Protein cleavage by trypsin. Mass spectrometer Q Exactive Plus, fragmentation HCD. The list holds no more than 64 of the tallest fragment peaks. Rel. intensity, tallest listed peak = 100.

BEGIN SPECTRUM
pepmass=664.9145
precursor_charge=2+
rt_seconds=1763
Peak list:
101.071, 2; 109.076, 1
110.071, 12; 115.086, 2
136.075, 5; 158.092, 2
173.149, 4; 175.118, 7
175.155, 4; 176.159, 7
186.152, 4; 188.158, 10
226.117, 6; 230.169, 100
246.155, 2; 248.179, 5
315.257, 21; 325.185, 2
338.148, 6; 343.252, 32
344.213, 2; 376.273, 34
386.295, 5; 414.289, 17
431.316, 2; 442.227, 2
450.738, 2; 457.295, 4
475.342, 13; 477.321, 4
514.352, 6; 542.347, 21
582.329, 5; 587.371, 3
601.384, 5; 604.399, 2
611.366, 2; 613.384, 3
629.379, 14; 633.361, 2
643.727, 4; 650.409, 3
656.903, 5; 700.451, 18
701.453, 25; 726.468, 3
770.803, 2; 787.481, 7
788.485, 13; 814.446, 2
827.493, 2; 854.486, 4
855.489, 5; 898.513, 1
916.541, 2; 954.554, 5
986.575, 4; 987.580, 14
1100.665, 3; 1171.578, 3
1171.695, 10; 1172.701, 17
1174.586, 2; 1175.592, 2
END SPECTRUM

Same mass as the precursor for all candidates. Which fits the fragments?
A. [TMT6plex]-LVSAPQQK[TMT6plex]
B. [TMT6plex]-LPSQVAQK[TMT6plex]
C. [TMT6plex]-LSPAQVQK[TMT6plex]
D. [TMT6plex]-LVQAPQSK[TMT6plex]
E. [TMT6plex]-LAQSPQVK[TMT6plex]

Answer: E ([TMT6plex]-LAQSPQVK[TMT6plex]).

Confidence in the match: 0.99
Interpreted peaks: 376.273 (y1), 475.342 (y2), 700.451 (y4), 787.481 (y5), 986.575 (y7), 343.252 (b1), 414.289 (b2), 542.347 (b3), 629.379 (b4), 854.486 (b6), 898.513 (y6-NH3), 611.366 (b4-H2O), 315.257 (a1), 386.295 (a2), 514.352 (a3), 601.384 (a4), 325.185 (internal-PQV), 101.071 (immonium Q), 230.169 (intact tag)